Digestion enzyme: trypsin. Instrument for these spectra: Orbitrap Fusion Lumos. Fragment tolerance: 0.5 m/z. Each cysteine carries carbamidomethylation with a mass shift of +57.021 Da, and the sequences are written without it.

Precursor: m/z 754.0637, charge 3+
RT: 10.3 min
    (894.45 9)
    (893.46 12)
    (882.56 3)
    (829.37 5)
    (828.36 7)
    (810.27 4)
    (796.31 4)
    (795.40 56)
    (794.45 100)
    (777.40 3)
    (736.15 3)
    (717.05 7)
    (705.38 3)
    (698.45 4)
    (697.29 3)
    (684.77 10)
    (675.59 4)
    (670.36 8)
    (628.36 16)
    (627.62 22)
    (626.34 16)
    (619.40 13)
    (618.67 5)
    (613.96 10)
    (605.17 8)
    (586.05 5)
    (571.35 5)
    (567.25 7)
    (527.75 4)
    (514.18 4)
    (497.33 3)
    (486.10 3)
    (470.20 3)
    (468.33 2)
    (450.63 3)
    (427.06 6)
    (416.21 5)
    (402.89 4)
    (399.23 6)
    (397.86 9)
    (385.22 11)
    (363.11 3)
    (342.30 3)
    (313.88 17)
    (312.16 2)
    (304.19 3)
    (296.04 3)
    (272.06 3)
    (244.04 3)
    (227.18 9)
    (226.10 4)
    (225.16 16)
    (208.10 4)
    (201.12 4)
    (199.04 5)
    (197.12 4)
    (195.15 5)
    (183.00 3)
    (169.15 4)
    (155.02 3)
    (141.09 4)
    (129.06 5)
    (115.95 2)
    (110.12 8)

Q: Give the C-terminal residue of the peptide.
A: Residue: arginine (R).

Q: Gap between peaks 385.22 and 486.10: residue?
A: The separation is 100.88, consistent with threonine (T) at residue mass 101.05.

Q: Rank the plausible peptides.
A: SHCTVKDPESLLVPAPLSGPR - confident, 99%

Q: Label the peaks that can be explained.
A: 110.12 -> H immonium | 197.12 -> a2 | 225.16 -> b2 | 312.16 -> y3-NH3 | 313.88 -> y6 2+ | 385.22 -> b3 | 397.86 -> y8 2+ | 399.23 -> y4-NH3 | 416.21 -> y4 | 486.10 -> b4 | 567.25 -> b5-H2O | 571.35 -> b10 2+ | 626.34 -> y6 | 627.62 -> b11 2+ | 684.77 -> b12 2+ | 717.05 -> y14 2+ | 777.40 -> y8-NH3 | 794.45 -> y8 | 795.40 -> y8 isotope | 828.36 -> b7 | 893.46 -> y9 | 894.45 -> y9 isotope

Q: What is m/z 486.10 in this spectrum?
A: You are looking at b4 at m/z 486.10, which corresponds to the first 4 residues (SHCT), charge 1+.

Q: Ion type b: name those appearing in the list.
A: b2, b3, b4, b7, b10, b11 and b12.